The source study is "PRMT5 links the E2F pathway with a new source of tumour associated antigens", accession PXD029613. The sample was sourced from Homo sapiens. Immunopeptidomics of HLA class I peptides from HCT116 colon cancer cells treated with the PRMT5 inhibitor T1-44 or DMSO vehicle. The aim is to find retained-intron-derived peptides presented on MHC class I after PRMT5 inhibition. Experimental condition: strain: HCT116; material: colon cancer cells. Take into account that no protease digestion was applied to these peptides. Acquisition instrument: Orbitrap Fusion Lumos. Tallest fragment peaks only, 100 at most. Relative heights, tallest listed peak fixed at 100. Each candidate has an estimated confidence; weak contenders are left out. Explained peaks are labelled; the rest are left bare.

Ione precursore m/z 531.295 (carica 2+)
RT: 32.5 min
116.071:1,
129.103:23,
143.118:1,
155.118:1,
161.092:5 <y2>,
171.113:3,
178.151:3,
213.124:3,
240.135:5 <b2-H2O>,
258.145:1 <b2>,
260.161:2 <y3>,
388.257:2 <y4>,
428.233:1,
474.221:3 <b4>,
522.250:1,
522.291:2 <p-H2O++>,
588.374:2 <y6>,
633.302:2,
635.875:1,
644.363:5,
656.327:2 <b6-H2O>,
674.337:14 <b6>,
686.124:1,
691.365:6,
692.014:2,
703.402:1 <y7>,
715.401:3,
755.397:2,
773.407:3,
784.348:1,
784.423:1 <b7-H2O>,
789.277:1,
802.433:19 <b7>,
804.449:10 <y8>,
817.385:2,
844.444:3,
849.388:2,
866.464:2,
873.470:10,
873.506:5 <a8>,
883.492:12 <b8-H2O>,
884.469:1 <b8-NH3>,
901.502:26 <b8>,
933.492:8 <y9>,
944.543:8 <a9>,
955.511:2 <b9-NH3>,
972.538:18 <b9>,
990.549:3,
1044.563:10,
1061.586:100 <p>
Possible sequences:
1. KETDSLKVAA, probability 99%
Elemental formula: C45H80N12O17 | Share of listed intensity explained: 72% | Source protein: Bromodomain adjacent to zinc finger domain protein 2A (BAZ2A, Q9UIF9) | Species: Homo sapiens | Order not fixed by the main ion series: S5-L6